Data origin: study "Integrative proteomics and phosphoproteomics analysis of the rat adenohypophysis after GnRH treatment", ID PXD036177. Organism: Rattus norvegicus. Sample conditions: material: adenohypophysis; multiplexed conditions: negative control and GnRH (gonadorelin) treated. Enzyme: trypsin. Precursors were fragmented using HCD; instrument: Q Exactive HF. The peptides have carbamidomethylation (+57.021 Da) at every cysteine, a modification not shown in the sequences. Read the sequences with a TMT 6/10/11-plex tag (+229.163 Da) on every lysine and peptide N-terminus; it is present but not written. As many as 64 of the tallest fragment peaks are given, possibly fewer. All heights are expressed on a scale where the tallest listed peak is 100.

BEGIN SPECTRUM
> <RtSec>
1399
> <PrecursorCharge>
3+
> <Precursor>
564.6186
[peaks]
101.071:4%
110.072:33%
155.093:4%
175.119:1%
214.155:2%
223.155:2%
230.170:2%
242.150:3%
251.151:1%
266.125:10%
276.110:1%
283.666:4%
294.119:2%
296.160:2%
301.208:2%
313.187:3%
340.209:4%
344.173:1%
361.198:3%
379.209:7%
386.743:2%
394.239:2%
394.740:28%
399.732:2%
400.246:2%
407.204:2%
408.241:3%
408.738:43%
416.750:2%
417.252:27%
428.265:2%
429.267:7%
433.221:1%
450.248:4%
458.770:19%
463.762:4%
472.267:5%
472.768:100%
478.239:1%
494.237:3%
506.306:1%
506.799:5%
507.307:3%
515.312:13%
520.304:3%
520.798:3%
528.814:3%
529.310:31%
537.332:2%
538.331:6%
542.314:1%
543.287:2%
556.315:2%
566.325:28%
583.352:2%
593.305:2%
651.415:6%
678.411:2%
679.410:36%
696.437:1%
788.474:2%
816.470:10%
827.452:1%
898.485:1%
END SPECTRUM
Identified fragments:
  175.119 y1 +R
  379.209 y3 +GF
  494.237 y4 +N(deam)
  593.305 y5 +V
  361.198 y3-H2O
  827.452 b6-CH4SO
  898.485 b7-CH4SO
  543.287 p-CH4SO^3
  101.071 Q immonium
  110.072 H immonium
  230.170 whole tag
Best candidate: M(ox)QGSLEAHVN(deam)GFR - very weak, 30%
Measured neutral mass: 1690.834 Da